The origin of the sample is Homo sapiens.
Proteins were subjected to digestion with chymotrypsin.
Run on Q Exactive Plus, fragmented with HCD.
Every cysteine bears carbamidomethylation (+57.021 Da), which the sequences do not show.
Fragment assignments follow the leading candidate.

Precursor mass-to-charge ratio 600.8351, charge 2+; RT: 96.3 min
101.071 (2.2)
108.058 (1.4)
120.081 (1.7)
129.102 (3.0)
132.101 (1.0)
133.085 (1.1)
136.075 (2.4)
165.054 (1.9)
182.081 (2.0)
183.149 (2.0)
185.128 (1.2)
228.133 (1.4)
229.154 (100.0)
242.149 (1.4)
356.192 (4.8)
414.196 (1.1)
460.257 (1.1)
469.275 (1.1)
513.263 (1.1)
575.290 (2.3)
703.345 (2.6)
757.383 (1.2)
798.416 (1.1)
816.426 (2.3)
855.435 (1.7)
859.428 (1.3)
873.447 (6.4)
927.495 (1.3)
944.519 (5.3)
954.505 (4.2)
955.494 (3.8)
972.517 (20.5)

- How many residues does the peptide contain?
  Length: 11 residues.

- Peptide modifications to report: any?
  No, none to report.

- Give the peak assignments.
  132.101 is y(1) | 229.154 is y(2) | 460.257 is b(4) | 575.290 is b(5) | 703.345 is b(6) | 816.426 is b(7) | 873.447 is b(8) | 972.517 is b(9) | 798.416 is b(7)-H2O | 855.435 is b(8)-H2O | 954.505 is b(9)-H2O | 955.494 is b(9)-NH3 | 944.519 is a(9) | 242.149 is QL internal | 414.196 is DQLG internal | 101.071 is immonium Q

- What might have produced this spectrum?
  #1 KSMLDQLGVPL, 0.99

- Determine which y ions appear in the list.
  y1 and y2.

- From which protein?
  Peroxiredoxin-like 2A (PRXL2A, Q9BRX8), residues 99 to 109.